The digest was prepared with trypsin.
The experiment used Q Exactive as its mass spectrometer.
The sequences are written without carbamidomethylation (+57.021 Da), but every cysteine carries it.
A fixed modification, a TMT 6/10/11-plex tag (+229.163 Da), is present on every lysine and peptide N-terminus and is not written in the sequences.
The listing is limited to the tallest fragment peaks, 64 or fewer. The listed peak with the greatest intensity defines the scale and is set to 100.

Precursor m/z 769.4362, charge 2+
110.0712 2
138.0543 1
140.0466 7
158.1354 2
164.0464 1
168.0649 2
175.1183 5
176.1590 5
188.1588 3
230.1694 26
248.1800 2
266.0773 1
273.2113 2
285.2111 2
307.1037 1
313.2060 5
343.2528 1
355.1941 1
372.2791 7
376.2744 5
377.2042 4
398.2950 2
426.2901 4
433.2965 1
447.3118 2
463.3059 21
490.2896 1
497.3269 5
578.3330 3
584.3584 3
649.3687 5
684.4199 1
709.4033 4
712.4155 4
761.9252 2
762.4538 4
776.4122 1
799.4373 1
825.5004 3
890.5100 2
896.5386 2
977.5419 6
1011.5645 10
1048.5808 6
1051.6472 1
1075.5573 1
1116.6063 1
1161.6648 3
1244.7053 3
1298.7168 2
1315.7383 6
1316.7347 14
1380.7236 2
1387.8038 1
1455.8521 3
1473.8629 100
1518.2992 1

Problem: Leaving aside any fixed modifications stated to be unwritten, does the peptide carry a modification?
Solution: Yes. Modification(s): oxidation on M1.

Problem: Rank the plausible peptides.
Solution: M(ox)IASQLADSK
ID confidence: 0.99
Lower-ranked matches: none in contention

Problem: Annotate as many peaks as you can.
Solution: 230.1694 whole tag, 376.2744 y1, 377.2042 b1, 426.2901 b2-CH4SO, 463.3059 y2, 490.2896 b2, 497.3269 b3-CH4SO, 578.3330 y3, 584.3584 b4-CH4SO, 649.3687 y4, 712.4155 b5-CH4SO, 762.4538 y5, 776.4122 b5, 825.5004 b6-CH4SO, 890.5100 y6, 896.5386 b7-CH4SO, 977.5419 y7, 1011.5645 b8-CH4SO, 1048.5808 y8, 1075.5573 b8, 1161.6648 y9

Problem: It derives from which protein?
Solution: Dedicator of cytokinesis 1 (NEMVEDRAFT_v1g159083, A7RIE1), residues 364 to 373.

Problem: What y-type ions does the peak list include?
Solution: y1, y2, y3, y4, y5, y6, y7, y8 and y9.

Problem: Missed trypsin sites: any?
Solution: None were missed.

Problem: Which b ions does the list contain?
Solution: b1, b2, b5 and b8.